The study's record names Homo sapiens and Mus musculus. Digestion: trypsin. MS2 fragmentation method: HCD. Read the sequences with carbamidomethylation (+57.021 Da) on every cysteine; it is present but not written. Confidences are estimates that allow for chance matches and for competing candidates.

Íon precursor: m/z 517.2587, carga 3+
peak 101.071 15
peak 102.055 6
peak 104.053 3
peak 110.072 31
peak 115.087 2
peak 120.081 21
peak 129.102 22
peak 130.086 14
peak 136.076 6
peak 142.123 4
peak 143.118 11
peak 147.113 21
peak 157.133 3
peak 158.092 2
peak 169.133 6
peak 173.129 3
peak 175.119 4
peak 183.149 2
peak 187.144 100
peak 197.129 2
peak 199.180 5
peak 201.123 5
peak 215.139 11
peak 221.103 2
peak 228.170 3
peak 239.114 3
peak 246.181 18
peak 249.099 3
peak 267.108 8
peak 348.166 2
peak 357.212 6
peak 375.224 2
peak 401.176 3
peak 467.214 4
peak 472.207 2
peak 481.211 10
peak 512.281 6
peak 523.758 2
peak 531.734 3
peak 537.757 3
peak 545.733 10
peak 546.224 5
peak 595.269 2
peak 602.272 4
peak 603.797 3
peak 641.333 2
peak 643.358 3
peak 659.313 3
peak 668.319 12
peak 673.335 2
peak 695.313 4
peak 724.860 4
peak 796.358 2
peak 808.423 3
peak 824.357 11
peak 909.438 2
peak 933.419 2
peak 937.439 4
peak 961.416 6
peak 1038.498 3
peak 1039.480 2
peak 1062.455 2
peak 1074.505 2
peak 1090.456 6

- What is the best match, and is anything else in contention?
  1. TLEDRFFEHEVK (99%)

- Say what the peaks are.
  102.055: E immonium; 110.072: H immonium; 120.081: F immonium; 129.102: y1-H2O; 130.086: y1-NH3; 147.113: y1; 187.144: a2; 197.129: b2-H2O; 215.139: b2; 228.170: y2-H2O; 239.114: internal-EH-CO; 246.181: y2; 249.099: internal-EH-H2O; 267.108: internal-EH; 357.212: y3-H2O; 375.224: y3; 401.176: internal-EDR; 512.281: y4; 603.797: y9^2; 659.313: y10-H2O^2; 668.319: y10^2; 724.860: y11^2; 909.438: b7

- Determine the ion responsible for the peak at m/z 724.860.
  The ion observed at m/z 724.860 is y11^2. It represents the last 11 residues (LEDRFFEHEVK), charge 2+.

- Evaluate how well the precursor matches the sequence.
  By calculation the m/z is 517.2597, which means an error of -1.9 ppm.

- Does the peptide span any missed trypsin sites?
  Missed cleavage count: 1; located after R5.